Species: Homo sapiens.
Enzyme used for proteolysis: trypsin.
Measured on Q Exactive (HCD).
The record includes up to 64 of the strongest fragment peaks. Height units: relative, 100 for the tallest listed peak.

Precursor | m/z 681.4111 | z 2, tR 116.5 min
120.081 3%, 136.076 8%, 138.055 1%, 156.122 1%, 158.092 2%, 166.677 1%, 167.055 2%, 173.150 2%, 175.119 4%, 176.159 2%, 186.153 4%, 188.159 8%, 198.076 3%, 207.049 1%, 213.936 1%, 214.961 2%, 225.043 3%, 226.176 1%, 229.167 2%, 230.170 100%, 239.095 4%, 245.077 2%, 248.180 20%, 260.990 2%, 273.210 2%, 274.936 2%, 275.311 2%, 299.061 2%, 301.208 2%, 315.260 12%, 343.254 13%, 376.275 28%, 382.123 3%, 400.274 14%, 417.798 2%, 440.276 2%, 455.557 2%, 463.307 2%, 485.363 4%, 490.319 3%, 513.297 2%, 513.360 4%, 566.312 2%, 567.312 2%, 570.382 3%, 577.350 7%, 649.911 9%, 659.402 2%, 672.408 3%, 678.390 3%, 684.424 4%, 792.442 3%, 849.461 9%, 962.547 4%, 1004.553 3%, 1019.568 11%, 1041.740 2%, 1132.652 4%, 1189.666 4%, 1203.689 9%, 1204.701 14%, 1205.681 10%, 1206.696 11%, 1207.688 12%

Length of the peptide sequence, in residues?
Peptide length = 9 residues.

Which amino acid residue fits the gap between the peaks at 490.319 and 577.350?
Observed difference: 87.031. Matching residue: serine (S). Residue mass: 87.032.

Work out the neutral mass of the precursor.
1360.808 Da, the result of (m/z minus 1.00728) times 2.

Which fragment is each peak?
ion	m/z
intact tag	230.170
a1	315.260
b1	343.254
y1	376.275
b2	400.274
a3	485.363
y2	490.319
b3	513.360
b4	570.382
y3	577.350
p-H2O 2+	672.408
b5	684.424
y5	792.442
y6	849.461
y7	962.547
y8	1019.568

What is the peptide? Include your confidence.
[TMT6plex]-LGLGNTSNK[TMT6plex] - 0.99

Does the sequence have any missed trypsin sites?
Zero missed sites.

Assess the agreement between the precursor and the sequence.
Expected m/z 681.4113; deviation -0.3 ppm.